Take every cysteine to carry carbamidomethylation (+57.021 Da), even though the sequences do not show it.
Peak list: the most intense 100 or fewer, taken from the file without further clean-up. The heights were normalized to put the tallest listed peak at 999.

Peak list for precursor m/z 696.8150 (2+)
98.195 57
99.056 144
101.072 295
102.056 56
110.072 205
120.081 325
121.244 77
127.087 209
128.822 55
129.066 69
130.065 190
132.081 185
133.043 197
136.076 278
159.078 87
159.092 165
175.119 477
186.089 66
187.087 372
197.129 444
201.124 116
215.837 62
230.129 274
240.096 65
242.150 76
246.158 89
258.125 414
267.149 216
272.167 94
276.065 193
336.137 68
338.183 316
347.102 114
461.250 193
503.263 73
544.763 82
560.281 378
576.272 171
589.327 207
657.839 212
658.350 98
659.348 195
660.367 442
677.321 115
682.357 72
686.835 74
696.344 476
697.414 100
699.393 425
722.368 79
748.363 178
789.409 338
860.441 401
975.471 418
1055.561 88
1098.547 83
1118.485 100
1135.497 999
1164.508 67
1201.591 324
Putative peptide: AWCDAEAATLER [0.99]
Chemical formula: C58H89N17O21S; Monoisotopic mass: 1391.6140 Da; Precursor error: +1.1 ppm; Measured neutral mass: 1391.615 Da
Annotated peaks:
102.056 → imm(E)
133.043 → imm(C(cam))
159.092 → imm(W)
175.119 → y1
230.129 → a2
258.125 → b2
347.102 → internal CDA
589.327 → y5
660.367 → y6
789.409 → y7
860.441 → y8
975.471 → y9
1118.485 → y10-NH3
1135.497 → y10

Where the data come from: Organism(s): Pseudomonas aeruginosa BWHPSA046. The sample: strain: PAO1; material: total cell lysate; extract: streptavidin enrichment of desthiobiotin-clicked proteins. Enzyme used for proteolysis: trypsin. Analysis was carried out on Q Exactive Plus. The software merged each recognised isotope cluster into one peak at charge 1.